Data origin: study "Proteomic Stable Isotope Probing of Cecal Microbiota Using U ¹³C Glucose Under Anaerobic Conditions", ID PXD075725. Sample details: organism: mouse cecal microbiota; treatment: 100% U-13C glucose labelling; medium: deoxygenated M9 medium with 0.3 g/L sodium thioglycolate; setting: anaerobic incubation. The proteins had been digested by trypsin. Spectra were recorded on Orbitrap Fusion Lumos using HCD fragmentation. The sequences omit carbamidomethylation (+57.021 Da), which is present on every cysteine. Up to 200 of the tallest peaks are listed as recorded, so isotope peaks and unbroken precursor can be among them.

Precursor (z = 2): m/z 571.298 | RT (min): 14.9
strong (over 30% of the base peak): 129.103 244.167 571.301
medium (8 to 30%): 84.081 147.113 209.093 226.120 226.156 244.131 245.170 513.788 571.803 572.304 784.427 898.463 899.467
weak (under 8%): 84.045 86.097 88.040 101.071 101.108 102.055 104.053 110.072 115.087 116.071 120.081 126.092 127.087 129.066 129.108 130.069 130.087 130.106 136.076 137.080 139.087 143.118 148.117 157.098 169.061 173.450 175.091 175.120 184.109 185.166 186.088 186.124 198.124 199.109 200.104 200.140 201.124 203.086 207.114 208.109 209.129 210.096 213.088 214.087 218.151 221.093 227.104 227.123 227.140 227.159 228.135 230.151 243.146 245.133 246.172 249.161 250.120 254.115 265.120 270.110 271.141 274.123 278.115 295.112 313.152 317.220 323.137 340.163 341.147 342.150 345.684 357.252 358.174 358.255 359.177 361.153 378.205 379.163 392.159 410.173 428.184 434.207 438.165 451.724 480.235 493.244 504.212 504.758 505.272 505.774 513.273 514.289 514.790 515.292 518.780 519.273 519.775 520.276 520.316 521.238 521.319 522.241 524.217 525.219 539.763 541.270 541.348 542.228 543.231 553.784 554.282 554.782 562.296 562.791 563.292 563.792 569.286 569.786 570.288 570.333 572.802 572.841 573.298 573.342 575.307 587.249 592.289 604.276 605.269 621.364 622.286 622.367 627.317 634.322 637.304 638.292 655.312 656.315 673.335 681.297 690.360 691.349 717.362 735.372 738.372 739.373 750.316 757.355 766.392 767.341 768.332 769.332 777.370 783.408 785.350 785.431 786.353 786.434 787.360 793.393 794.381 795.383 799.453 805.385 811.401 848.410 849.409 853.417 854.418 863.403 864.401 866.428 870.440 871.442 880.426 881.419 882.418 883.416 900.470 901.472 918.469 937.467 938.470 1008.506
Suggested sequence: DKNYTYIPK
Confidence in the match: almost certain
Theoretical neutral mass: 1140.5815 Da; Explained intensity: 73%; Bonds covered: 8 of 8; Measured neutral mass: 1140.581 Da; Residues whose order the peaks leave open: none
Annotated peaks: 244.167 y2, 129.103 y1-H2O, 571.301 precursor(2+), 571.803 precursor(2+) 13C, 226.120 b2-H2O, 898.463 y7, 244.131 b2, 226.156 y2-H2O, 245.170 y2 13C, 147.113 y1, 572.304 precursor(2+) 13C2, 899.467 y7 13C, 784.427 y6, 84.081 Imm-K-NH3, 513.788 y8(2+), 562.791 precursor-NH3(2+), 621.364 y5, 358.174 b3, 86.097 Imm-L/I, 357.252 y3, 136.076 Imm-Y, 514.289 y8(2+) 13C, 785.431 y6 13C, 563.292 precursor-NH3(2+) 13C, 542.228 int(NYTY), 785.350 b6, 562.296 precursor-H2O(2+), 130.087 y1-NH3, 900.470 y7 13C2, 341.147 b3-NH3, 880.426 b7-H2O, 278.115 int(NY), 227.123 b2-H2O 13C, 521.238 b4, 340.163 b3-H2O, 227.104 b2-NH3, 622.367 y5 13C, 520.316 y4, 361.153 int(NYT-H2O), 410.173 int(YTY-H2O), 767.341 b6-H2O, 786.353 b6 13C, 245.133 b2 13C, 514.790 y8(2+) 13C2, 428.184 int(YTY), 379.163 int(NYT), 563.792 precursor-NH3(2+) 13C2, 493.244 a4, 604.276 b5-H2O, 622.286 b5, 786.434 y6 13C2, 505.272 y8-NH3(2+), 358.255 y3 13C, 572.802 precursor(2+) 13C3, 250.120 int(NY-CO), 543.231 int(NYTY) 13C, 541.270 int(YTYI), 243.146 int(KN), 265.120 int(YT), 359.177 b3 13C, 504.212 b4-NH3, 88.040 a1, 101.108 Imm-K, 246.172 y2 13C2, 505.774 y8-NH3(2+) 13C, 227.140 y2-NH3, 757.355 a6, 378.205 int(TYI), 148.117 y1 13C, 521.319 y4 13C, 522.241 b4 13C, 787.360 b6 13C2, 901.472 y7 13C3, 342.150 b3-NH3 13C, 515.292 y8(2+) 13C3, 137.080 Imm-Y 13C